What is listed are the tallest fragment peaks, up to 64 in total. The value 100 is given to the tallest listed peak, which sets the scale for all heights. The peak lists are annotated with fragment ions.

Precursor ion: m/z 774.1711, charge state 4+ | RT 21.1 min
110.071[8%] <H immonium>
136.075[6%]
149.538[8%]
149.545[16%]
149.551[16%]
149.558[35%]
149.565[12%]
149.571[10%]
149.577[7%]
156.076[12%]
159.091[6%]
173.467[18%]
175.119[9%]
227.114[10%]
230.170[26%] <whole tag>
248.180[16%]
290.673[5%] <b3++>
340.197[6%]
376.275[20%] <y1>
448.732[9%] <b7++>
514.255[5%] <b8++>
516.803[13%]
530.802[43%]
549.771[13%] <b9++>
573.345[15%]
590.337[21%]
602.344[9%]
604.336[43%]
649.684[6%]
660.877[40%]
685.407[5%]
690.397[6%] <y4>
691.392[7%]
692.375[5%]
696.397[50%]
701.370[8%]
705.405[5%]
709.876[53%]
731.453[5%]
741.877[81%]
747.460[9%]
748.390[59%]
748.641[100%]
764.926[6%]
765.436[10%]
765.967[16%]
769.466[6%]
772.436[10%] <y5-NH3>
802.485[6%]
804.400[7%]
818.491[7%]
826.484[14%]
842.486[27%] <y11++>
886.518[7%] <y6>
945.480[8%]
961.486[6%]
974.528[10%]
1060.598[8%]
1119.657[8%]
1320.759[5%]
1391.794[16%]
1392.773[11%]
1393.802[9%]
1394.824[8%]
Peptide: [+229.1629]-GVH[+57.0215]AMGGMAAQIPIK[+229.1629]DDPVANEK[+229.1629]
Estimated confidence: less likely, 35%
Not ruled out: none of these [more likely than not, 65%]
Neutral mass: 3092.655 Da

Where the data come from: The biological source of the sample is Thermochaetoides thermophila. Sample details: strain: CGMCC 3.17990; material: mycelium; medium: CCM medium; time: 3 days growth; temperature: 30, 50 and 55 °C mixed in one TMT set; fraction: 5. The digest was prepared with trypsin. Peptides were fragmented with HCD and the spectra were recorded on Q Exactive Plus.